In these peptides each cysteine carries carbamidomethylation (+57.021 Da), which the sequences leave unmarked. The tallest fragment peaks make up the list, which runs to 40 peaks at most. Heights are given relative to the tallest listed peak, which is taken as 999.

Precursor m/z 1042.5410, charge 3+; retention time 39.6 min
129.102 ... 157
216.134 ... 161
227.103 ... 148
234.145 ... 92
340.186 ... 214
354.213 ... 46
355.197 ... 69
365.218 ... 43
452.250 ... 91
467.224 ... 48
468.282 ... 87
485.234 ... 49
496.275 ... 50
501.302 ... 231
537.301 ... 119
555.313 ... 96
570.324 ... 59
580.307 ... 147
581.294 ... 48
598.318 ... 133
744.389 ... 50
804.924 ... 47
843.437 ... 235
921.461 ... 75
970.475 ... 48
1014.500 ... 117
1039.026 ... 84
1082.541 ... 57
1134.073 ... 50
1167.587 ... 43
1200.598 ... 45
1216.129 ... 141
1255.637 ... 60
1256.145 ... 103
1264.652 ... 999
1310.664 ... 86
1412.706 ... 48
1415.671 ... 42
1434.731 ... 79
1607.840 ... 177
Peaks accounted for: 234.145: y2 +SK | 501.302: y5 +PGL | 744.389: y8 +GGE | 970.475: y10 +PE | 1310.664: y13 +PSR | 1607.840: y16 +PVT | 1039.026: y21²⁺ | 1082.541: y22²⁺ +S | 1167.587: y24²⁺ +GL | 1216.129: y25²⁺ +P | 1264.652: y26²⁺ +P | 485.234: b4 | 598.318: b5 +L | 129.102: y1-H2O | 216.134: y2-H2O | 1255.637: y26-H2O²⁺ | 1256.145: y26-NH3²⁺ | 467.224: b4-H2O | 580.307: b5-H2O | 581.294: b5-NH3 | 570.324: a5 | 227.103: PE internal | 340.186: PEL internal | 355.197: KPE internal | 365.218: LPPG internal | 452.250: PPGLS internal | 468.282: KPEL internal
Candidate sequences:
  [Carbamyl]-SKPELPPGLSPEATAPVTPSRPEGGEPGLSK (confidence 90%)
Theoretical neutral mass: 3124.6041 Da | Mass error: -0.9 ppm | Cleavages seen: 12 of 30 | Observed mass: 3124.601 Da | Residues the ladder does not order: S1-E4, G8-L9, P11-A15, P16-T18, P19-R21, P22-E23, G24-E26, P27-L29, S30-K31

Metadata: This one is from Homo sapiens. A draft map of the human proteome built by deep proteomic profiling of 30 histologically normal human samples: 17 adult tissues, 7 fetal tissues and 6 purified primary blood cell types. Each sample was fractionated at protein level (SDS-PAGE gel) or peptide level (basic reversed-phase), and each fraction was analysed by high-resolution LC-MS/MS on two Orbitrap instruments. Sample details: clinical group: histologically normal; time: fetal; material: testis; extract: basic reversed-phase peptide fractionation; method: basic reversed-phase fractionation, LTQ Orbitrap Elite; fraction: 01. For digestion, trypsin was used. Precursor fragmentation: HCD.